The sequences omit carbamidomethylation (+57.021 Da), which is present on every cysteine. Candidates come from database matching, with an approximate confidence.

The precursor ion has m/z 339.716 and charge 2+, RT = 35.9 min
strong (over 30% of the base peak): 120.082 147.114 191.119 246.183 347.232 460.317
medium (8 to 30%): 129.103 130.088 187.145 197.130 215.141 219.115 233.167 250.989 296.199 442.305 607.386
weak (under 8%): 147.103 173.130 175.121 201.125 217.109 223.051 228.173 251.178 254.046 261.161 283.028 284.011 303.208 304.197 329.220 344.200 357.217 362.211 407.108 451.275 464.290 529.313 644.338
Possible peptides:
#1 AFITVK | 99%
Modified residues: none | Theoretical neutral mass: 677.4112 Da | Share of listed intensity explained: 92% | Protein match: Vascular endothelial growth factor receptor 1 (FLT1, P17948) | Organism: Homo sapiens | Observed mass: 677.417 Da
Labelled peaks: 147.114 y1, 246.183 y2, 347.232 y3, 460.317 y4, 607.386 y5, 304.197 y5 2+, 219.115 b2, 129.103 y1-H2O, 130.088 y1-NH3, 228.173 y2-H2O, 329.220 y3-H2O, 442.305 y4-H2O, 191.119 a2, 173.130 int(TV-CO), 187.145 int(IT-CO), 197.130 int(IT-H2O), 201.125 int(TV), 215.141 int(IT), 233.167 int(FI-CO), 261.161 int(FI), 344.200 int(FIT-H2O), 362.211 int(FIT), 120.082 immonium F

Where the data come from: Source species: Homo sapiens. The protease here was trypsin. Fragmentation technique: HCD.